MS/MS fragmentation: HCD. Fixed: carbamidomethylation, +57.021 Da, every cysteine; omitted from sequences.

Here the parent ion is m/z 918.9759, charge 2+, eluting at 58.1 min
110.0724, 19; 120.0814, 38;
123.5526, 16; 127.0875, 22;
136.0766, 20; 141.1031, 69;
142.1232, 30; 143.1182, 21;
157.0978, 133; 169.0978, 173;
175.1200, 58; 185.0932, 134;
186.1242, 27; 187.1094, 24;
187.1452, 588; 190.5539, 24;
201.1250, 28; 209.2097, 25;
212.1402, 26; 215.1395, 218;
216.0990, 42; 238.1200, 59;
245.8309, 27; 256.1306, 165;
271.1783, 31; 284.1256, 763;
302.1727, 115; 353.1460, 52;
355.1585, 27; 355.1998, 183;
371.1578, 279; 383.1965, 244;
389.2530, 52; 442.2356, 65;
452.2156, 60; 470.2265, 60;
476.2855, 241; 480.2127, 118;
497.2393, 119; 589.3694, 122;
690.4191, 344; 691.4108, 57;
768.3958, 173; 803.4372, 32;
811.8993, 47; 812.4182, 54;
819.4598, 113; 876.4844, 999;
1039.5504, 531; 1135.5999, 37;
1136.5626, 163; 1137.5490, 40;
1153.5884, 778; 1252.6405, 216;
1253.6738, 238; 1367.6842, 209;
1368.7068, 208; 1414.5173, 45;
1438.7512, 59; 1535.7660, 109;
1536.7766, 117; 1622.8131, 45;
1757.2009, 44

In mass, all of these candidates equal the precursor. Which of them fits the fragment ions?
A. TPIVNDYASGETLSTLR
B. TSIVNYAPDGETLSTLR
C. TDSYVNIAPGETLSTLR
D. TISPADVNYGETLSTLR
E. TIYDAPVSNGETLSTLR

Choice D (TISPADVNYGETLSTLR).

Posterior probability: 0.99
Peak identities: {"175.1200": "y1 +R", "389.2530": "y3 +TL", "476.2855": "y4 +S", "589.3694": "y5 +L", "690.4191": "y6 +T", "819.4598": "y7 +E", "876.4844": "y8 +G", "1039.5504": "y9 +Y", "1153.5884": "y10 +N", "1367.6842": "y12 +DV", "1535.7660": "y14 +PA", "768.3958": "y14^2+", "1622.8131": "y15 +S", "811.8993": "y15^2+", "215.1395": "b2 +TI", "302.1727": "b3 +S", "271.1783": "y2-NH3", "1136.5626": "y10-NH3", "187.1452": "a2", "141.1031": "int. PA-CO", "157.0978": "int. SP-CO", "169.0978": "int. PA", "185.0932": "int. SP", "201.1250": "int. IS", "238.1200": "int. SPA-H2O", "256.1306": "int. SPA", "284.1256": "int. PAD", "371.1578": "int. SPAD", "383.1965": "int. PADV", "497.2393": "int. PADVN", "136.0766": "Y immonium", "1536.7766": "y14 iso1"}